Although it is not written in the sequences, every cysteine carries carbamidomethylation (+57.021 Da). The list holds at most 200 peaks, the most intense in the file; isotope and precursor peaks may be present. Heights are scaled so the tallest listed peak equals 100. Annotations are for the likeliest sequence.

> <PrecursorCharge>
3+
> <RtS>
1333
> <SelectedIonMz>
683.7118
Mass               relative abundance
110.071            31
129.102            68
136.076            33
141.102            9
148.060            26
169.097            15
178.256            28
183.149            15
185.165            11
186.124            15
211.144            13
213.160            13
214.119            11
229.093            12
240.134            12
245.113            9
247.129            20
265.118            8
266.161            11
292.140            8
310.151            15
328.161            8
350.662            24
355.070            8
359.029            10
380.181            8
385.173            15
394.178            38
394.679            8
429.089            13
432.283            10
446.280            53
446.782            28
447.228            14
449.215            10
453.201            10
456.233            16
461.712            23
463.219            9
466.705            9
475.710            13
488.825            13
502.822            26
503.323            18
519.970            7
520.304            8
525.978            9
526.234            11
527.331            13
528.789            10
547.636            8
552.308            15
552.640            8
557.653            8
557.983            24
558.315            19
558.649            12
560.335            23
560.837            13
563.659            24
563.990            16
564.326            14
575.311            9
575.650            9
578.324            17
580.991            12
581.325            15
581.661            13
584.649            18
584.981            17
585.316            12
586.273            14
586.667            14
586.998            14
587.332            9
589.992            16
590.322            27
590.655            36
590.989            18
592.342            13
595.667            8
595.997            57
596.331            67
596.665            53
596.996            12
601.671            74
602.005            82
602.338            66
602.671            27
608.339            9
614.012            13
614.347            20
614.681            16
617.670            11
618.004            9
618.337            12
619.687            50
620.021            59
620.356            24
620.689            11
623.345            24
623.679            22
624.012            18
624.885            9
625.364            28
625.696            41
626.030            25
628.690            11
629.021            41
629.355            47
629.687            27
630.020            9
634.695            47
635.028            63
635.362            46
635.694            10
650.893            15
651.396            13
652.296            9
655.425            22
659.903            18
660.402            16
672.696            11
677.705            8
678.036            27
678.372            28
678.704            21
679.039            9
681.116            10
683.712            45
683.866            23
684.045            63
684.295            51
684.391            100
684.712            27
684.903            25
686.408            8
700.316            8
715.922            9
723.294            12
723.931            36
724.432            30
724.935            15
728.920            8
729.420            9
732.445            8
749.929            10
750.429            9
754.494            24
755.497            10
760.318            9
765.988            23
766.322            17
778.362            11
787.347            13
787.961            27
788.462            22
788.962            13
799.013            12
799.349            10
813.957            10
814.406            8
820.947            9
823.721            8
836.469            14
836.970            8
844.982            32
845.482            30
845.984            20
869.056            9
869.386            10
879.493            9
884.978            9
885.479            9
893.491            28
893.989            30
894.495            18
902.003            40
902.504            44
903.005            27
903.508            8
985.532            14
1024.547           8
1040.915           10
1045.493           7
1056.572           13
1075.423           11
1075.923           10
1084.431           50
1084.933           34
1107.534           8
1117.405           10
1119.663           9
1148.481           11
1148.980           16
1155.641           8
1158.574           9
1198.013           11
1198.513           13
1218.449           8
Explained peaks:
148.060  y1+
247.129  y2+
1045.493  y9+
1158.574  y10+
635.694  y16+++
527.331  b5+
655.425  b6+
754.494  b7+
446.280  b8++
502.822  b9++
1119.663  b10+
560.335  b10++
659.903  b12++
723.931  b13++
787.961  b14++
844.982  b15++
902.003  b16++
650.893  b12-H2O++
836.469  b15-NH3++
893.491  b16-NH3++
677.705  parent-H2O+++
678.036  parent-NH3+++
683.712  parent+++
328.161  internal-AQQ
110.071  imm(H)
446.782  b8++ isotope
503.323  b9++ isotope
560.837  b10++ isotope
651.396  b12-H2O++ isotope
660.402  b12++ isotope
678.372  parent-NH3+++ isotope
678.704  parent-NH3+++ 2nd isotope
679.039  parent-NH3+++ 3rd isotope
684.045  parent+++ isotope
724.432  b13++ isotope
724.935  b13++ 2nd isotope
755.497  b7+ isotope
788.462  b14++ isotope
788.962  b14++ 2nd isotope
836.970  b15-NH3++ isotope
845.482  b15++ isotope
845.984  b15++ 2nd isotope
893.989  b16-NH3++ isotope
894.495  b16-NH3++ 2nd isotope
902.504  b16++ isotope
903.005  b16++ 2nd isotope
903.508  b16++ 3rd isotope
Candidate sequences:
  GSRLIKVHLDKAQQNNVE: 99%
PTMs: none
Monoisotopic mass: 2048.1127 Da
Mass error: +0.4 ppm
Cleavages seen: 13 of 17
Neutral mass: 2048.114 Da
Cleavage: one end was not made by the enzyme
Stretches of unproven order: G1-S2, R3-I5, K11-A12

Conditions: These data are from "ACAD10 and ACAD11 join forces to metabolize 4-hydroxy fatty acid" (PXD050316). The sample originates from Homo sapiens. The study examines how ACAD10 and ACAD11 metabolize 4-hydroxy fatty acids and how ACAD10 is internally cleaved during maturation. This dataset contains proteomic analysis of HA-tagged ACAD10 pulled down from HepG2 cells, used to map the internal cleavage site of ACAD10 by searching with trypsin or GluC (semi-specific) digestion settings. Experimental condition: material: cell lysate affinity pull-down; extract: anti-HA pull-down. Protease used: Glu-C. MS/MS on Orbitrap Fusion Lumos, fragmentation by HCD.